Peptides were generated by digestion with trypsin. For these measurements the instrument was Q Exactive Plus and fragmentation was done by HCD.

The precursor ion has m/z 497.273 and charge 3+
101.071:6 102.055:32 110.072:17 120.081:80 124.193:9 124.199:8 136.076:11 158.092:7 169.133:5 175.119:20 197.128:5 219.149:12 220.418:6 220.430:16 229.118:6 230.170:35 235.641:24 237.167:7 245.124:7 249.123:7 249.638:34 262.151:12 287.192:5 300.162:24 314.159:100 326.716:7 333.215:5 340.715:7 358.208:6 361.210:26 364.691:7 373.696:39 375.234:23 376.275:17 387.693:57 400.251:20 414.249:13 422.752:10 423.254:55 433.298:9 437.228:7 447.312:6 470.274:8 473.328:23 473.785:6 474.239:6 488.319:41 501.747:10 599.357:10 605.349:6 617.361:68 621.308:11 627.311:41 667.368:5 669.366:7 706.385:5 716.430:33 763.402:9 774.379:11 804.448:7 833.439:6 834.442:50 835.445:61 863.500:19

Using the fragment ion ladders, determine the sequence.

The precursor, m/z 497.273 with charge state 3+, has neutral mass 1488.797 Da.

Start at 19.018 (water plus a proton) and follow the y series from the C-terminus:
y1 175.119: +156.101 = R
y2 262.151: +87.032 = S
y3 375.234: +113.083 = L/I
y4 488.319: +113.085 = L/I
y5 617.361: +129.042 = E
y6 716.430: +99.069 = V
y7 863.500: +147.070 = F
From the final y ion to the full peptide (MH+): 626.30 = unidentified residues

b series from the N-terminal end, starting value H+ (1.007):
b1 361.210: +360.203 = M with the terminal +229.16
b3 627.311: +266.101 = a gap that may be E + H (this step gives no order)
b4 774.379: +147.068 = F

So far the sequence reads [+229.1629]-M{266.101}FVELLSR, with masses in place of the unread parts. Each L may be isoleucine.

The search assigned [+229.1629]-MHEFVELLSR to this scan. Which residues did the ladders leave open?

HE weighs 266.102, for the gap of 266.101.
Calculated mass 1488.796 Da; observed 1488.797 Da.

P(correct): 0.99
Fragment matches:
314.159: b(3)++
120.081: imm. F
617.361: y(5)
387.693: b(4)++
627.311: b(3)
488.319: y(4)
230.170: intact tag
249.638: b(2)++
716.430: y(6)
102.055: imm. E
361.210: b(1)
375.234: y(3)
175.119: y(1)
863.500: y(7)
110.072: imm. H
262.151: y(2)
774.379: b(4)
501.747: b(6)++
470.274: a(2)
158.092: y(1)-NH3
437.228: b(5)++
245.124: y(2)-NH3
358.208: y(3)-NH3
229.118: internal VE
333.215: a(1)